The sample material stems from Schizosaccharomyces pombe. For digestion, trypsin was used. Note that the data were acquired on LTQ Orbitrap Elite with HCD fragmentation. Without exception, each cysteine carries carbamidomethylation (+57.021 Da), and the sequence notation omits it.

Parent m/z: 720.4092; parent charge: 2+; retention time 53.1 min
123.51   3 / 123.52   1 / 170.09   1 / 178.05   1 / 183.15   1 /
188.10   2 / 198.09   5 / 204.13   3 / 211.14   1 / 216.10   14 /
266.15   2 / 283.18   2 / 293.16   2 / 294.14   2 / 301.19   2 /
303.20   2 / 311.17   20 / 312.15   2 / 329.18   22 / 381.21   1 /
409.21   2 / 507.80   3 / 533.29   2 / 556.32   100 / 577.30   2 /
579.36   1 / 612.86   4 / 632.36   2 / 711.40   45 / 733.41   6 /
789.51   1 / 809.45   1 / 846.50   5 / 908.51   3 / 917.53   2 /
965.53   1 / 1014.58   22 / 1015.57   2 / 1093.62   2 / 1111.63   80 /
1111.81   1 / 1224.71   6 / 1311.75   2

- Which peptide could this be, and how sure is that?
  QSLPPALTVTEVGK
Match confidence: confident, 99%
Close rivals: none

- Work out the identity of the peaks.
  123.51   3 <unassigned> / 123.52   1 <unassigned> / 170.09   1 <unassigned> / 178.05   1 <unassigned> / 183.15   1 <internal LP-CO> /
188.10   2 <a2> / 198.09   5 <b2-H2O> / 204.13   3 <y2> / 211.14   1 <internal LP> / 216.10   14 <b2> /
266.15   2 <internal PPA> / 283.18   2 <unassigned> / 293.16   2 <unassigned> / 294.14   2 <unassigned> / 301.19   2 <a3> /
303.20   2 <y3> / 311.17   20 <b3-H2O> / 312.15   2 <b3-NH3> / 329.18   22 <b3> / 381.21   1 <unassigned> /
409.21   2 <b4-NH3> / 507.80   3 <y10++> / 533.29   2 <y5> / 556.32   100 <y11++> / 577.30   2 <b6-NH3> /
579.36   1 <unassigned> / 612.86   4 <y12++> / 632.36   2 <y6> / 711.40   45 <precursor-H2O++> / 733.41   6 <y7> /
789.51   1 <unassigned> / 809.45   1 <unassigned> / 846.50   5 <y8> / 908.51   3 <unassigned> / 917.53   2 <y9> /
965.53   1 <unassigned> / 1014.58   22 <y10> / 1015.57   2 <unassigned> / 1093.62   2 <y11-H2O> / 1111.63   80 <y11> /
1111.81   1 <unassigned> / 1224.71   6 <y12> / 1311.75   2 <y13>

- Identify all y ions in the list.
  y2, y3, y5, y6, y7, y8, y9, y10, y11, y12 and y13.